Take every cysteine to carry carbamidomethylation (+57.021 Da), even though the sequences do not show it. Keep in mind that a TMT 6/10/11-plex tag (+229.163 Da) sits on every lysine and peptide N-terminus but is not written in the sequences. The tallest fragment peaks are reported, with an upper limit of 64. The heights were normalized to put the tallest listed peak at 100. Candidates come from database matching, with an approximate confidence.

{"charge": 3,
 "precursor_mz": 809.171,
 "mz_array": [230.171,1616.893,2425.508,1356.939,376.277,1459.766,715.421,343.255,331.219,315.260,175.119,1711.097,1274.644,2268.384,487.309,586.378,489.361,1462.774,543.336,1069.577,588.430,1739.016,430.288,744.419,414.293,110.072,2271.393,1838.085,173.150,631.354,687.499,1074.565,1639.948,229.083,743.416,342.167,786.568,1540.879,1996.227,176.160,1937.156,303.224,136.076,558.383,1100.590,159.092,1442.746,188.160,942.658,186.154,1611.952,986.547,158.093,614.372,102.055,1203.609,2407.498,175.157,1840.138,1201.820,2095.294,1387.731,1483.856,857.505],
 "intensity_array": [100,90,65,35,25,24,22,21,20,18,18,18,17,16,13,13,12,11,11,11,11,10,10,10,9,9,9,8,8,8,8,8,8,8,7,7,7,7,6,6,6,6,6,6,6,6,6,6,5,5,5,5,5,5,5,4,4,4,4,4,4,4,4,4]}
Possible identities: {"TVGVEPAADGKGVVVVIK": "almost certain"}
Monoisotopic mass: 2424.4924 Da | Intensity explained: 54% | Bonds covered: 13 of 17 | Species: Homo sapiens | Measured neutral mass: 2424.491 Da
Fragment assignments: 102.06 immonium E, 230.17 intact tag, 303.22 a1, 331.22 b1, 376.28 y1, 430.29 b2, 487.31 b3, 489.36 y2, 558.38 a4, 586.38 b4, 588.43 y3, 687.50 y4, 715.42 b5, 786.57 y5, 942.66 y7, 1069.58 b9, 1356.94 y9, 1483.86 b11, 1540.88 b12, 1611.95 a13, 1639.95 b13, 1711.10 y13, 1739.02 b14, 1838.09 b15, 1840.14 y14, 1937.16 b16, 1996.23 y16, 2095.29 y17, 2425.51 precursor

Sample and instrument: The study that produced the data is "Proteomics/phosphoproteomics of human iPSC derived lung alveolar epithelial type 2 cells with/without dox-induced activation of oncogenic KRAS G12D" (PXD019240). The material is from Homo sapiens. The proteins underwent trypsin digestion. The data come from Q Exactive HF-X. Peaks come from MaxQuant's processed lists, in which most multiply charged fragments are given as 1+.